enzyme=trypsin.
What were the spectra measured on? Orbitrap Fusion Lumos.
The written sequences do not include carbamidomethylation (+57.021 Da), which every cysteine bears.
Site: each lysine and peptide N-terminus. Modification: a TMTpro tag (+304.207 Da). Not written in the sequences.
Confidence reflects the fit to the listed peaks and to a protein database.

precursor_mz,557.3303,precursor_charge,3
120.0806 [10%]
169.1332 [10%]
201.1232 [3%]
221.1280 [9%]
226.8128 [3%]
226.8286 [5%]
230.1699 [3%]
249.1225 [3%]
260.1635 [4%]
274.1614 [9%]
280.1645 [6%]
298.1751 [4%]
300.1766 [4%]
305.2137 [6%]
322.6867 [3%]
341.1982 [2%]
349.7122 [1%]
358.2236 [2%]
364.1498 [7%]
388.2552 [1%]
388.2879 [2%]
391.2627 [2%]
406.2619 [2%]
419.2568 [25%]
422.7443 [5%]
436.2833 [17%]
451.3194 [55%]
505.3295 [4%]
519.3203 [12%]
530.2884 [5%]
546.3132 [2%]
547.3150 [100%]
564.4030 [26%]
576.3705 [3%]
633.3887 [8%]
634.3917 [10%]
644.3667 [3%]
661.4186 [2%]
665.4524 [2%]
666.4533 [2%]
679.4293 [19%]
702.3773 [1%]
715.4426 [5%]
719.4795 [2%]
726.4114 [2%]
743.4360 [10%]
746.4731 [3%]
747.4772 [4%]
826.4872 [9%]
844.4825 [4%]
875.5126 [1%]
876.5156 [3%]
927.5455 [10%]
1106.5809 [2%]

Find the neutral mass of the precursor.
Applying (m/z − 1.00728) × 3 yields 1668.969 Da.

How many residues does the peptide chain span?
The peptide is 9 residues long.

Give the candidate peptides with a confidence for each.
NQPVTFDLK - 99%

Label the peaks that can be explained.
120.0806 [imm. F]; 201.1232 [int(VT)]; 221.1280 [int(TF-CO)]; 249.1225 [int(TF)]; 280.1645 [int(PVT-H2O)]; 298.1751 [int(PVT)]; 305.2137 [cleaved tag]; 364.1498 [int(TFD)]; 391.2627 [a1]; 419.2568 [b1]; 451.3194 [y1]; 519.3203 [a2]; 530.2884 [b2-NH3]; 547.3150 [b2]; 564.4030 [y2]; 644.3667 [b3]; 661.4186 [y3-H2O]; 679.4293 [y3]; 715.4426 [a4]; 726.4114 [b4-NH3]; 743.4360 [b4]; 844.4825 [b5]; 927.5455 [y5]; 1106.5809 [b7]
Further peaks fit a co-eluting peptide: TVAGLEQTLK [z=3] - 505.3295 [b2]; 576.3705 [b3]; 633.3887 [b4]; 665.4524 [y3]; 746.4731 [b5]; 875.5126 [b6]